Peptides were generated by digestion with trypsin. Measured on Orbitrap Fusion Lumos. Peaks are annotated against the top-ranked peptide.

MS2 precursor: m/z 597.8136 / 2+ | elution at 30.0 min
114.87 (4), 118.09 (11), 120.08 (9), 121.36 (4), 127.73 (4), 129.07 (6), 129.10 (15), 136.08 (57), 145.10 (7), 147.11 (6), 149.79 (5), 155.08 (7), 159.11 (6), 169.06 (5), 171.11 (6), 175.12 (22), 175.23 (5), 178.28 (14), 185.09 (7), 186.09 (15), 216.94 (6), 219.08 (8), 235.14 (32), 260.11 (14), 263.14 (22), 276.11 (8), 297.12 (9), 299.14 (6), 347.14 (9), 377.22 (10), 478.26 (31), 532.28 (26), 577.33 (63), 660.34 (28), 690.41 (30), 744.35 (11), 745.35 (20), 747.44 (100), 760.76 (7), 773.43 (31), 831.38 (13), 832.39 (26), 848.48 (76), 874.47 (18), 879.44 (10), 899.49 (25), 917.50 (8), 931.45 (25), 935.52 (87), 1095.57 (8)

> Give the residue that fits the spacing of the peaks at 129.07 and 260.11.
The interval measures 131.04 and matches methionine (M), residue mass 131.04.

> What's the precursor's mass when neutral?
1193.613 Da, i.e. (m/z − 1.00728) × 2.

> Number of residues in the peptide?
Number of residues: 12.

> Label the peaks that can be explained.
175.12 y(1) +R, 377.22 y(3) +TT, 478.26 y(4) +T, 577.33 y(5) +V, 690.41 y(6) +I, 747.44 y(7) +G, 848.48 y(8) +T, 935.52 y(9) +S, 129.07 b(2) +AG, 260.11 b(3) +M, 347.14 b(4) +S, 917.50 y(9)-H2O, 171.11 internal GI, 219.08 internal MS

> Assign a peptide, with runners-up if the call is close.
AGMSTGIVTTTR
Probability: 99%

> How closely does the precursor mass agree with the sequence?
The deviation from the calculated m/z of 597.8110 is +4.4 ppm.

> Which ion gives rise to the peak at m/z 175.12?
The signal at m/z 175.12 is annotated y(1): the last residue (R), charge 1+.